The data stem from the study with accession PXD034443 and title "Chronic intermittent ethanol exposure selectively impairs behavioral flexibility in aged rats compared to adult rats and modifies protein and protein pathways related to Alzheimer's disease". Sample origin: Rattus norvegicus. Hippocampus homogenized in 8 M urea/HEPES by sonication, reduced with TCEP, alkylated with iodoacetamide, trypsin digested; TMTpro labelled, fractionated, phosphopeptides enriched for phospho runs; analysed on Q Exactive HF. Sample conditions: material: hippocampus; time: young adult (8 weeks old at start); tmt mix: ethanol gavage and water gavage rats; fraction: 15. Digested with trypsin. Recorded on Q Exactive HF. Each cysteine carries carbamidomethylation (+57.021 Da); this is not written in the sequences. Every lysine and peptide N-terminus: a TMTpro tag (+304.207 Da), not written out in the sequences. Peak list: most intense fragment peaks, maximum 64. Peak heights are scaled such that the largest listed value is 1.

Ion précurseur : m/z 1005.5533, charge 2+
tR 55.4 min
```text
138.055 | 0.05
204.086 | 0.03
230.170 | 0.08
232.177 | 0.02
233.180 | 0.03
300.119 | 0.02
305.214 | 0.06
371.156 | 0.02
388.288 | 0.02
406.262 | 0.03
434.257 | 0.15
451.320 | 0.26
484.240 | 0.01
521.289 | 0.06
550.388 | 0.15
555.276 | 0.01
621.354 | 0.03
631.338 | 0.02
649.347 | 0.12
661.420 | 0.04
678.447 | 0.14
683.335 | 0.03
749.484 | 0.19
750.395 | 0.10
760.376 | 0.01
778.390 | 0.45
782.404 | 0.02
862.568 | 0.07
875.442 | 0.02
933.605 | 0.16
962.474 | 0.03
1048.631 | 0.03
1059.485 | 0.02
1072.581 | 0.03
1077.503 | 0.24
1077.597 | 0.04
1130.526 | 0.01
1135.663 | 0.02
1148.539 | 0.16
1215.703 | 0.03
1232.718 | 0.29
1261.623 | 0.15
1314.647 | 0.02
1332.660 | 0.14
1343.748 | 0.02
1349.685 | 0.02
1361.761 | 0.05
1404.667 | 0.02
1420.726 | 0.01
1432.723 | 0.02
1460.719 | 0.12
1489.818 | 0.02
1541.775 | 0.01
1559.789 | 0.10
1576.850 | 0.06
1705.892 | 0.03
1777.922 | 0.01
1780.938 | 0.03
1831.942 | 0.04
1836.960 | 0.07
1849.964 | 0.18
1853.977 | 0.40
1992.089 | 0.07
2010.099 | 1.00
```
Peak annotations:
300.119  internal-PSD
305.214  intact tag
371.156  internal-PSDA
406.262  a1
434.257  b1
451.320  y1
484.240  internal-PSDAL
521.289  b2
550.388  y2
555.276  internal-PSDALA
621.354  a3
631.338  b3-H2O
649.347  b3
661.420  y3-NH3
678.447  y3
749.484  y4
750.395  a4
760.376  b4-H2O
778.390  b4
862.568  y5
875.442  b5
933.605  y6
962.474  b6
1048.631  y7
1059.485  b7-H2O
1077.503  b7
1130.526  b8-H2O
1135.663  y8
1148.539  b8
1232.718  y9
1261.623  b9
1314.647  b10-H2O
1332.660  b10
1343.748  y10-H2O
1361.761  y10
1432.723  a11
1460.719  b11
1489.818  y11
1541.775  b12-H2O
1559.789  b12
1576.850  y12
2010.099  precursor
Possible peptides:
1) ESQEPSDALAQVK, probability 99%
Calculated monoisotopic mass: 2009.0926 Da | Precursor error: -0.3 ppm | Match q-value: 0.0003 | Protein match: ARFGEF family member 3 (Arfgef3, D3ZF86) | Neutral mass: 2009.092 Da | Stretches of unproven order: none